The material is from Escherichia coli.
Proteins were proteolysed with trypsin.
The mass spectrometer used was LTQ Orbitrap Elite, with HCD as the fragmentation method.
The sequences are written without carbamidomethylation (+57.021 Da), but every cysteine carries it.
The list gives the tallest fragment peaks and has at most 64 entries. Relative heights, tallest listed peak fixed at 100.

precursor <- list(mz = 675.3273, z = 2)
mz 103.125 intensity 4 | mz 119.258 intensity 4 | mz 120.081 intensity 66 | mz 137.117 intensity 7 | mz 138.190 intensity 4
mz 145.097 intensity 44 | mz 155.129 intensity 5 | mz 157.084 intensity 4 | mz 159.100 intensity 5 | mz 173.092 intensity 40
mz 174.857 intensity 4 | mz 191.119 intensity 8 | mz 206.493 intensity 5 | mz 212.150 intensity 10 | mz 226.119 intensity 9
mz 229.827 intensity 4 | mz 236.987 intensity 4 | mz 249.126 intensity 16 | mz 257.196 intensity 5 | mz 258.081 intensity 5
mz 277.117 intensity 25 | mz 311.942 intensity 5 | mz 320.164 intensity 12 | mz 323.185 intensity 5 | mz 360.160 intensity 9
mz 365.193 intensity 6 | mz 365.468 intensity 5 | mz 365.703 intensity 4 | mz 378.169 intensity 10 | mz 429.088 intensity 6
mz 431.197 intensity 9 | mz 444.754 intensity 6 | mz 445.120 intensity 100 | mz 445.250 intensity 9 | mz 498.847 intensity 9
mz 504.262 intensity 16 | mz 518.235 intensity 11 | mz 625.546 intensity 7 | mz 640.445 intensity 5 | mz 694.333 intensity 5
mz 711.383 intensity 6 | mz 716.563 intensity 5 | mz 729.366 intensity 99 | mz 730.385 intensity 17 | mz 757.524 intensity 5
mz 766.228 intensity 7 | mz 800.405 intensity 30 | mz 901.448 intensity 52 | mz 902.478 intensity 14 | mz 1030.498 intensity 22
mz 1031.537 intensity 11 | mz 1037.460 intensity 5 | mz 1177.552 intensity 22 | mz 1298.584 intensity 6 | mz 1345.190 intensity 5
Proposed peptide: TAFETAPQYEGK[+8.0142]
Probability correct: 99%
Close rivals: nothing close
Theoretical neutral mass: 1348.6390 Da
Intensity explained: 62%
Backbone bonds with an ion: 8 of 11
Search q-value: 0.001
Protein: Ketol-acid reductoisomerase (NADP(+)) (ilvC, P58256)
Protein positions: 337-348
Taxon: Escherichia coli
Measured neutral mass: 1348.640 Da
Annotated peaks: {"120.081": "immonium F", "137.117": "y(1)-H2O", "145.097": "a(2)", "155.129": "y(1)", "173.092": "b(2)", "212.150": "y(2)", "226.119": "PQ internal", "249.126": "FE-CO internal", "277.117": "FE internal", "320.164": "b(3)", "323.185": "y(3)-H2O", "360.160": "FET-H2O internal", "365.193": "y(6)++", "378.169": "FET internal", "431.197": "b(4)-H2O", "504.262": "y(4)", "729.366": "y(6)", "800.405": "y(7)", "901.448": "y(8)", "1030.498": "y(9)", "1177.552": "y(10)"}